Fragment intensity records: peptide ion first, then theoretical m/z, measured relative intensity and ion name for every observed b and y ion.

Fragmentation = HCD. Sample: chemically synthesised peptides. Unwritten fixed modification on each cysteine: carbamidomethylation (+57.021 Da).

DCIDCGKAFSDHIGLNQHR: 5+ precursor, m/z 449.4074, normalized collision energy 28
618.9603 <100%> y16^3+
276.0649 <58%> b2
724.3849 <53%> y6
580.6180 <47%> y15^3+
419.2381 <31%> y7^2+
527.2745 <27%> y14^3+
362.6961 <27%> y6^2+
697.8499 <25%> y12^2+
175.1190 <24%> y1
312.1779 <23%> y2
588.7971 <20%> y10^2+
554.2794 <19%> y4
662.3312 <17%> y11^2+
487.7676 <16%> y8^2+
325.5141 <16%> y8^3+
440.2365 <12%> y3
837.4689 <9%> y7
465.5690 <9%> y12^3+
441.8899 <8%> y11^3+
790.4080 <8%> y14^2+
392.8671 <7%> y10^3+
667.3634 <6%> y5
389.1489 <6%> b3
508.2673 <6%> y13^3+
545.2811 <6%> y9^2+
277.6433 <4%> y4^2+
156.5926 <4%> y2^2+
334.1854 <3%> y5^2+

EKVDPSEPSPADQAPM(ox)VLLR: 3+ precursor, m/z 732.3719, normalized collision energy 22
744.4437 <100%> y6
726.3361 <84%> b14^2+
372.7255 <52%> y6^2+
613.8317 <39%> y11^2+
705.8741 <34%> y13^2+
785.3676 <25%> b7
690.8175 <23%> b13^2+
815.4808 <19%> y7
969.4524 <18%> b9
408.2440 <12%> y7^2+
472.2402 <10%> b4
862.4378 <8%> y16^2+
175.1190 <7%> y1
1451.6649 <7%> b14
943.5394 <7%> y8
569.2748 <6%> b11^2+
626.7882 <6%> b12^2+
1058.5663 <6%> y9
1137.5422 <6%> b11
288.2030 <6%> y2
485.2298 <4%> b9^2+
529.7868 <4%> y9^2+
656.3250 <4%> b6
1252.5692 <4%> b12
401.2871 <3%> y3
1226.6561 <3%> y11
954.4564 <3%> b18^2+
1129.6034 <2%> y10
1380.6278 <2%> b13
357.2133 <2%> b3
500.3555 <2%> y4

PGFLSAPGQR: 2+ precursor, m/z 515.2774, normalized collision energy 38
155.0815 <100%> b2
615.3209 <87%> y6
302.1499 <64%> b3
932.4948 <53%> y9
457.2518 <48%> y4
728.4050 <44%> y7
175.1190 <38%> y1
875.4734 <23%> y8
528.2889 <22%> y5
415.2340 <6%> b4
360.1990 <5%> y3
727.3774 <4%> b8

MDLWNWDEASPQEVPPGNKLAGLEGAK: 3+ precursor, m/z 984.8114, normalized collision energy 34
1251.7056 <100%> y13
626.3564 <76%> y13^2+
247.0747 <36%> b2
360.1588 <26%> b3
1154.6528 <17%> y12
577.8300 <14%> y12^2+
852.9676 <11%> y17^2+
645.3566 <10%> y7
275.1714 <10%> y3
546.2381 <9%> b4
574.3195 <9%> y6
1057.6000 <8%> y11
758.4407 <7%> y8
147.1128 <7%> y1
660.2810 <6%> b5
1350.7739 <6%> y14
404.2140 <5%> y4
1704.9279 <3%> y17
886.5356 <3%> y9
846.3604 <3%> b6
896.4836 <2%> y18^2+
1054.0370 <2%> y21^2+
1479.8165 <2%> y15
1000.5786 <2%> y10
932.0021 <2%> y19^2+
517.2980 <2%> y5
1147.0765 <2%> y22^2+
996.5234 <2%> y20^2+
675.8906 <2%> y14^2+
218.1499 <2%> y2

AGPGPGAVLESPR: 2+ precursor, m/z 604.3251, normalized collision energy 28
540.2958 <100%> y11^2+
925.5101 <28%> y9
463.2587 <27%> y9^2+
568.8066 <16%> y12^2+
982.5316 <14%> y10
700.3988 <12%> y6
601.3304 <12%> y5
283.1401 <11%> b4
359.2037 <6%> y3
828.4574 <5%> y8
771.4359 <5%> y7
488.2463 <5%> y4
491.7694 <5%> y10^2+
380.1928 <4%> b5
226.1186 <3%> b3
607.3198 <3%> b8
508.2514 <3%> b7
272.1717 <2%> y2
437.2143 <2%> b6
1079.5844 <1%> y11
849.4465 <1%> b10
720.4039 <1%> b9
129.0659 <1%> b2
936.4785 <1%> b11